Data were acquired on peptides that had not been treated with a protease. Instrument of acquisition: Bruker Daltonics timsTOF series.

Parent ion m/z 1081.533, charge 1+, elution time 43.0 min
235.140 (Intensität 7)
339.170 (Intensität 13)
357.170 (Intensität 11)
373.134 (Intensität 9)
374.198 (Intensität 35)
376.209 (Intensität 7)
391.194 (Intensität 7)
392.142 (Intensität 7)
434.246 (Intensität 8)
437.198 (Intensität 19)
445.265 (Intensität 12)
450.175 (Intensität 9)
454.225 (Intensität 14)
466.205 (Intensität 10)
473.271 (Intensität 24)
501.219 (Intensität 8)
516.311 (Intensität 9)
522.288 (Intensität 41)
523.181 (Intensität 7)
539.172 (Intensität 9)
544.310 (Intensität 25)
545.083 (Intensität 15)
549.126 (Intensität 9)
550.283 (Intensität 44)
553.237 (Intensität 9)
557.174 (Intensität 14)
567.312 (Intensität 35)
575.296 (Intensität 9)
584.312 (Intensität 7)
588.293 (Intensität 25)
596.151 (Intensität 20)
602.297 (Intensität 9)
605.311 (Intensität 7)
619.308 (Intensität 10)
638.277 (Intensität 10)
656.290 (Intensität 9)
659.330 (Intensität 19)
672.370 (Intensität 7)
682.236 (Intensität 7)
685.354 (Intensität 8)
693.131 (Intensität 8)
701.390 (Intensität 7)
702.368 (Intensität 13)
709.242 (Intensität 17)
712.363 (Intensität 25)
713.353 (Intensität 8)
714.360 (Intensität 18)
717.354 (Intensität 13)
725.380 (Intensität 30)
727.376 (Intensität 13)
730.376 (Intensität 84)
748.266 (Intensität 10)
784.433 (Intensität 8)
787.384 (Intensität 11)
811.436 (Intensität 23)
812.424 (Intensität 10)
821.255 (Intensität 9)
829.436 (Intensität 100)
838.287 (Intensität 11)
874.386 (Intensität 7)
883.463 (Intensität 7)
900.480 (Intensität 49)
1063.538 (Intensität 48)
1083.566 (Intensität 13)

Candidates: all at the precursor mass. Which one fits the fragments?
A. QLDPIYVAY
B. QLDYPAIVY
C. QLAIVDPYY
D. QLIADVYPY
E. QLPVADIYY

The answer is A. Tally of matched b and y ions: 7 for A, 3 for B, 2 for C, 2 for D and 1 for E.

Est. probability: 0.90
Marked peaks:
357.170	b3
374.198	int. PIY
437.198	b4-NH3
454.225	b4
473.271	int. PIYV
544.310	int. PIYVA
550.283	b5-NH3
567.312	b5
702.368	a6
712.363	b6-H2O
713.353	b6-NH3
725.380	y6
730.376	b6
811.436	b7-H2O
812.424	b7-NH3
829.436	b7
883.463	b8-NH3
900.480	b8
1063.538	precursor-H2O